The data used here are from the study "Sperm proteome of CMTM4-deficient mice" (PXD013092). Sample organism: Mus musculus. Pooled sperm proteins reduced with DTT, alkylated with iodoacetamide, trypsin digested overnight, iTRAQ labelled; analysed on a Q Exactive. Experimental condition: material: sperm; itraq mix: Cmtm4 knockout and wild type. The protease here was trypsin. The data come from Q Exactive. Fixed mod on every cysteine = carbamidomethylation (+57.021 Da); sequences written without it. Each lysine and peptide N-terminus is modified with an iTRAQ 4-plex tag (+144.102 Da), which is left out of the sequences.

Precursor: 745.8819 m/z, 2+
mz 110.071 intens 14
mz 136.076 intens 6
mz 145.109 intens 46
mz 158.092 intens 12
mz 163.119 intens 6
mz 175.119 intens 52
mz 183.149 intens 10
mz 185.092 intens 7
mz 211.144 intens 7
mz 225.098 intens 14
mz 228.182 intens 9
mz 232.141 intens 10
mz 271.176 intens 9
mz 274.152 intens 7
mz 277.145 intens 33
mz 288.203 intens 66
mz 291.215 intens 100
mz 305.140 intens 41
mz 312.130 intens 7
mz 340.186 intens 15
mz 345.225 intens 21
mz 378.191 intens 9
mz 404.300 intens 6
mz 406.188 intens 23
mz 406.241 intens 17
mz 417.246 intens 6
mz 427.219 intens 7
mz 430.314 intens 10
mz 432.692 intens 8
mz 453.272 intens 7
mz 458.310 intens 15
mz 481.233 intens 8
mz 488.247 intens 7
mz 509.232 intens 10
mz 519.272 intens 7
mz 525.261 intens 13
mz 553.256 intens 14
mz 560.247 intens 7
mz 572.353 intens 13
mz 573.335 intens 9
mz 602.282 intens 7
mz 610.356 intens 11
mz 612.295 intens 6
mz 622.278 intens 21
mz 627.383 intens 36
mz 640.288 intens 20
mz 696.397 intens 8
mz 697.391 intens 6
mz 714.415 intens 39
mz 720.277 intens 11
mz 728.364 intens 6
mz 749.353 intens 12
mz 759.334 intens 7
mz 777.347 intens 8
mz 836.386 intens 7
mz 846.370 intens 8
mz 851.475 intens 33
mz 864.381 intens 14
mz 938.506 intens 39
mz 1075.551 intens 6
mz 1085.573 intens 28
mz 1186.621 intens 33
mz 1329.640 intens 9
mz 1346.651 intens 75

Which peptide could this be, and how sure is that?
CTFSHSPIELR
How sure: 99%
Alternative assignments: none

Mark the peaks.
110.07: immonium H
145.11: intact tag
158.09: y1-NH3
175.12: y1
183.15: internal-PI-CO
185.09: internal-SP
211.14: internal-PI
225.10: internal-SH
271.18: y2-NH3
277.15: a1
288.20: y2
305.14: b1
312.13: internal-SHS
340.19: internal-PIE
378.19: a2
406.19: b2
417.25: y3
427.22: internal-SPIE
432.69: b6²⁺
453.27: internal-PIEL
525.26: a3
553.26: b3
602.28: b9²⁺
610.36: y5-NH3
612.30: a4
622.28: b4-H2O
627.38: y5
640.29: b4
696.40: y6-H2O
697.39: y6-NH3
714.42: y6
749.35: a5
759.33: b5-H2O
777.35: b5
836.39: a6
846.37: b6-H2O
851.48: y7
864.38: b6
938.51: y8
1085.57: y9
1186.62: y10

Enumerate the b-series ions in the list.
b1, b2, b3, b4, b5, b6 and b9.

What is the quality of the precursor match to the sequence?
Expected m/z 745.8807; deviation +1.6 ppm.